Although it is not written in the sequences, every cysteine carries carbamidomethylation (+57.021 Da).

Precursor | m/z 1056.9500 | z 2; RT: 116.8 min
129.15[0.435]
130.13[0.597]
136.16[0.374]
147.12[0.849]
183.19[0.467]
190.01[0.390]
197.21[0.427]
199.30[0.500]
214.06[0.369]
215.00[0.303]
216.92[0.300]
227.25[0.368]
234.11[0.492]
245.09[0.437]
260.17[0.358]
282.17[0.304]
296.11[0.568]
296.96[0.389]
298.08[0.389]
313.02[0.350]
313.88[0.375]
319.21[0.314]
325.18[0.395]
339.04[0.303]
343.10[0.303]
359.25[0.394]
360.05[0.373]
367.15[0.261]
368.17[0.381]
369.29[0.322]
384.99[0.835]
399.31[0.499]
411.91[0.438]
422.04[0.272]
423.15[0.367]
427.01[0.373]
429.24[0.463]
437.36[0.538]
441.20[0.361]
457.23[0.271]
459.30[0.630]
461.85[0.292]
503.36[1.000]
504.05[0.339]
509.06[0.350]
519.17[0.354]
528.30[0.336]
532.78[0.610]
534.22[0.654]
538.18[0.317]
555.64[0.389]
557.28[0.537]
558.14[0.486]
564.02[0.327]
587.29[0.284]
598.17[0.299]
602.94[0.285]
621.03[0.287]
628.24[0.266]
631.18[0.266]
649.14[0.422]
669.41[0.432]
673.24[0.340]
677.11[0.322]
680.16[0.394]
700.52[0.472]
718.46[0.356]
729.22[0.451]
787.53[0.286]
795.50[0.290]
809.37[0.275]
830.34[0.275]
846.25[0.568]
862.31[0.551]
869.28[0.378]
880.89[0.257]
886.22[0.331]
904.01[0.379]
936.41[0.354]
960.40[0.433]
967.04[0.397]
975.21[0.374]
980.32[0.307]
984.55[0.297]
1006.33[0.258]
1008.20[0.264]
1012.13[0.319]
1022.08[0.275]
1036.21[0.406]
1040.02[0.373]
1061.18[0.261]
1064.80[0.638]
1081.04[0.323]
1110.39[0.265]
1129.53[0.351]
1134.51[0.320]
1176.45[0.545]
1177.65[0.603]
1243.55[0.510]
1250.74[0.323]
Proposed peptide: LTDPS[+79.9663]EDVDEDVDEDVLK, probability 0.65; LT[+79.9663]DPSEDVDEDVDEDVLK, probability 0.25
These differ only in where the modification sits.
Marked peaks for the first candidate: {"y1-H2O": 129.15, "y1": 147.12, "y2": 260.17, "y3": 359.25, "y4-NH3": 457.23, "y6": 718.46, "p-H3PO4++": 1008.20, "y10": 1176.45}

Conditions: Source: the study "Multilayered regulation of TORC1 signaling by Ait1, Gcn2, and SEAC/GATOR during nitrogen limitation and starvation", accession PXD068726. The sample was taken from Saccharomyces cerevisiae. Protease used: trypsin. The mass spectrometer was Orbitrap Fusion Lumos. Fragments were measured at unit resolution, so match them within 0.5 m/z.